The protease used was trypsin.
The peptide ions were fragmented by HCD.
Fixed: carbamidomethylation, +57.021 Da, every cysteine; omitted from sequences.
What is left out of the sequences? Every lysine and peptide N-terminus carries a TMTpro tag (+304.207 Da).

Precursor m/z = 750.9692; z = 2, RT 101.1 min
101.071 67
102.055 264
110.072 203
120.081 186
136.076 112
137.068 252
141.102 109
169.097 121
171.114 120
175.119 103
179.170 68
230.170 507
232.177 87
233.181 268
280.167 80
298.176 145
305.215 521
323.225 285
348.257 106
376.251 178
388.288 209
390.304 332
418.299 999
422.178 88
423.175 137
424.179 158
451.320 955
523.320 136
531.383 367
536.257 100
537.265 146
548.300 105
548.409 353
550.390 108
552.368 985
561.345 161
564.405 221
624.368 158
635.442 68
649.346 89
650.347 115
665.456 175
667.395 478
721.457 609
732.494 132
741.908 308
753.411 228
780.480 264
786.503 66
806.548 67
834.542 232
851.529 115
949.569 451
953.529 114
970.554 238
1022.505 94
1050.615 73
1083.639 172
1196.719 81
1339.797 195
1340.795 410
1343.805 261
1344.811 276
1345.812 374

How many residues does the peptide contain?
The peptide has 7 residues.

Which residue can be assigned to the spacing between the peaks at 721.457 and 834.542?
The interval measures 113.085 and matches leucine or isoleucine (L/I), residue mass 113.084.

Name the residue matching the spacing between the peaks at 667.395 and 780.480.
The distance between the peaks is 113.085, which fits the residue mass of leucine or isoleucine (L/I), 113.084.

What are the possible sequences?
LLW[Trp->Kynurenin]IDTK (confidence 90%)

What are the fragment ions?
305.215 cleaved tag, 390.304 a(1)+, 418.299 b(1)+, 451.320 y(1)+, 531.383 b(2)+, 552.368 y(2)+, 667.395 y(3)+, 721.457 b(3)+, 780.480 y(4)+, 806.548 a(4)+, 834.542 b(4)+, 949.569 b(5)+, 953.529 y(5)-NH3+, 970.554 y(5)+, 1050.615 b(6)+, 1083.639 y(6)+

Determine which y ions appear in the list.
y1, y2, y3, y4, y5 and y6.